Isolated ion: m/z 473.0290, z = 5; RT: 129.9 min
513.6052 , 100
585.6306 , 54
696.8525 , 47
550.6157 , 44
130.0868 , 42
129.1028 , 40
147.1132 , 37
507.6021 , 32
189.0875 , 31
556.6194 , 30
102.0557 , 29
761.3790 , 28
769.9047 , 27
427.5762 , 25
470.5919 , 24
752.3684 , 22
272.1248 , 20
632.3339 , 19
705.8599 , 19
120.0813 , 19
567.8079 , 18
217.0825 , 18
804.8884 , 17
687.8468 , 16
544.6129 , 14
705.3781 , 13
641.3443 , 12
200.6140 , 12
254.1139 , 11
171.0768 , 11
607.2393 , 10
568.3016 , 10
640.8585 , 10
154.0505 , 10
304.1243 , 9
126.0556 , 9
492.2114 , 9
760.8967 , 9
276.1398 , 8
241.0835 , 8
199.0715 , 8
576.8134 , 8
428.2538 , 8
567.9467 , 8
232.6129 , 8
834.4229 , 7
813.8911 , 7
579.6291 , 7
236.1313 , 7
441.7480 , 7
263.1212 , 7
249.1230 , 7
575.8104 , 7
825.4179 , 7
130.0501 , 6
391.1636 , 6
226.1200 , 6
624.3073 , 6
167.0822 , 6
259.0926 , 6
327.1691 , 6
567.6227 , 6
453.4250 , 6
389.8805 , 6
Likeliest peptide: M[Oxidation]KDTDSEEEIREAFRVFDK
Match probability: 99%
Modified residues: oxidation on M1
Formula: C100H157N27O37S
Error: +5.6 ppm
Explained intensity: 59%
Cleavages seen: 11 of 18
Identified fragments: 147.1132 y1; 441.7480 y7^2+; 389.8805 y9^3+; 640.8585 y10^2+; 427.5762 y10^3+; 705.3781 y11^2+; 470.5919 y11^3+; 769.9047 y12^2+; 513.6052 y12^3+; 834.4229 y13^2+; 556.6194 y13^3+; 585.6306 y14^3+; 276.1398 b2; 391.1636 b3; 492.2114 b4; 607.2393 b5; 304.1243 b5^2+; 129.1028 y1-18; 130.0868 y1-17; 575.8104 y9-17^2+; 760.8967 y12-18^2+; 761.3790 y12-17^2+; 825.4179 y13-18^2+; 327.1691 b3-64; 189.0875 int DT-28; 199.0715 int DT-18; 217.0825 int DT; 241.0835 int EE-18; 259.0926 int EE; 102.0557 immonium E; 120.0813 immonium F

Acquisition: Organism of origin: Homo sapiens. Sample details: method: Q Exactive, LC-MS/MS. The protease used was trypsin. Acquired with HCD fragmentation.